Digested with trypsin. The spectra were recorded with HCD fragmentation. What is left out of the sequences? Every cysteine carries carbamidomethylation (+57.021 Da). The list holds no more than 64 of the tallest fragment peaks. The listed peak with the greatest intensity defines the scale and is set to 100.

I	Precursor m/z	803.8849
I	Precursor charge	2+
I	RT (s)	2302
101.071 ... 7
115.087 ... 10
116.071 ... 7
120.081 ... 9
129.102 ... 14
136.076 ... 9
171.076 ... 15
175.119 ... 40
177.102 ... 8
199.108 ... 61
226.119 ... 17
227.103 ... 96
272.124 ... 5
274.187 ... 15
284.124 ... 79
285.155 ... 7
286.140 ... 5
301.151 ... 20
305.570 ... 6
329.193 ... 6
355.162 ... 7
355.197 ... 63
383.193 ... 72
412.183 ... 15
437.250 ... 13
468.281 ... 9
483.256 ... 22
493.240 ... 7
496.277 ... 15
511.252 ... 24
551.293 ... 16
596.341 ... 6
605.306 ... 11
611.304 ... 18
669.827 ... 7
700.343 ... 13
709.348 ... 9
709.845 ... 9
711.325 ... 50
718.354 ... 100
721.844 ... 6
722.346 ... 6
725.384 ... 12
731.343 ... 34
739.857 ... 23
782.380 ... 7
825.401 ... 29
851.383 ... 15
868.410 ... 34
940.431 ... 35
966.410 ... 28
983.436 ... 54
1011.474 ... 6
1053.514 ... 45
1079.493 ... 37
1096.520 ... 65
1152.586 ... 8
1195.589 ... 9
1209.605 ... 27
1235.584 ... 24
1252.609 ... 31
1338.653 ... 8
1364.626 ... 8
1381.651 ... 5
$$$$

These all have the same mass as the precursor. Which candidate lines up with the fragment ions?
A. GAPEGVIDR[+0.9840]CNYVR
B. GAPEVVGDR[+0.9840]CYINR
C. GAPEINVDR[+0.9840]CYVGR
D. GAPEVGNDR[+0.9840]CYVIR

The answer is GAPEGVIDR[+0.9840]CNYVR, option A.

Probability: 90%
Peak assignments: 175.12 (y1), 274.19 (y2), 437.25 (y3), 551.29 (y4), 711.33 (y5), 868.41 (y6), 983.44 (y7), 1096.52 (y8), 1195.59 (y9), 1252.61 (y10), 1381.65 (y11), 739.86 (y12(2+)), 226.12 (b3), 355.16 (b4), 412.18 (b5), 511.25 (b6), 851.38 (y6-17), 966.41 (y7-17), 1079.49 (y8-17), 1235.58 (y10-17), 1364.63 (y11-17), 731.34 (y12-17(2+)), 493.24 (b6-18), 101.07 (a2), 483.26 (a6), 284.12 (internal-PEG), 286.14 (internal-EGV), 383.19 (internal-PEGV), 496.28 (internal-PEGVI), 611.30 (internal-PEGVID), 136.08 (Y immonium)